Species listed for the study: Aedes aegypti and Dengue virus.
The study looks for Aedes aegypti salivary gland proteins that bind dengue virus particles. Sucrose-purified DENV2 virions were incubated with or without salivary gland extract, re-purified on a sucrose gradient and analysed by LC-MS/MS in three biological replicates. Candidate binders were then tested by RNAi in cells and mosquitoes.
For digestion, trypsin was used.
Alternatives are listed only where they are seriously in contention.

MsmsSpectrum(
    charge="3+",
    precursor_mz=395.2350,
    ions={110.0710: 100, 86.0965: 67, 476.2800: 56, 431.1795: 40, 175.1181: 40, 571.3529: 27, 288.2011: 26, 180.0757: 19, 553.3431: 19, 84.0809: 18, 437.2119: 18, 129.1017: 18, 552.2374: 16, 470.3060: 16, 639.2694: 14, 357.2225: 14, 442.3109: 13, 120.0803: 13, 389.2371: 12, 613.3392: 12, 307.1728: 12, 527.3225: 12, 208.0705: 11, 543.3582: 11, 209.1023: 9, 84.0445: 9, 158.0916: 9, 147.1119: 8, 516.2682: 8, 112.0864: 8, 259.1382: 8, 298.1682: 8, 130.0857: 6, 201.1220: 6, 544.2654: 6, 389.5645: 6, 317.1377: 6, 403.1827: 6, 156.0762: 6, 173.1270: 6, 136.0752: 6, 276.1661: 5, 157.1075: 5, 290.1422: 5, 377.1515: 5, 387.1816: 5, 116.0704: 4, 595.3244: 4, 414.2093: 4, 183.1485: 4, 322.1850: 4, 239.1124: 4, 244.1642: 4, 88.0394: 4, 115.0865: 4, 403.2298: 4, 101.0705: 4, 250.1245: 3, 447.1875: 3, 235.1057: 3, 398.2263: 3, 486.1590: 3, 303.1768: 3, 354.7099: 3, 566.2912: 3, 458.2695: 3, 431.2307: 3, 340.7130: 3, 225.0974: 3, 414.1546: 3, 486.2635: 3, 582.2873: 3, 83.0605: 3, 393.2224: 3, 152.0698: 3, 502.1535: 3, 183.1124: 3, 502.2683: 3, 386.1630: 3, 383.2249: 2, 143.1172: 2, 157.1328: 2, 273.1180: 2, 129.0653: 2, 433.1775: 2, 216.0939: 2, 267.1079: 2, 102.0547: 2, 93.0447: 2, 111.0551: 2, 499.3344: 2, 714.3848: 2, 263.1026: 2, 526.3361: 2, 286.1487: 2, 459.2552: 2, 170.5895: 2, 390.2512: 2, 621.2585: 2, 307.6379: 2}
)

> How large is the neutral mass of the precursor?
1182.683 Da, calculated as (m/z − 1.00728) × 3.

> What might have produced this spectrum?
#1 RISLTHSLTR | very strong

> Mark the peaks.
  110.0710 H immonium
  86.0965 L/I immonium
  476.2800 y4
  175.1181 y1
  571.3529 b5
  553.3431 b5-H2O
  470.3060 b4
  357.2225 b3
  442.3109 a4
  613.3392 y5
  307.1728 y5++
  543.3582 a5
  158.0916 y1-NH3
  112.0864 R-NH3 immonium
  259.1382 y2-NH3
  298.1682 y5-H2O++
  201.1220 int(IS)
  173.1270 int(IS-CO)
  276.1661 y2
  157.1075 y1-H2O
  595.3244 y5-H2O
  239.1124 int(TH)
  398.2263 b7++
  354.7099 b6++
  458.2695 y4-H2O
  225.0974 int(HS)
  183.1124 int(IS-H2O)
  714.3848 y6
  459.2552 y4-NH3

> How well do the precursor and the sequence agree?
The error is -0.1 ppm relative to the theoretical m/z of 395.2350.

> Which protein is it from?
Complement C3 (C3, Q2UVX4, Bos taurus), residues 280 to 289.

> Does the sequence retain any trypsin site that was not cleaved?
1: after R1.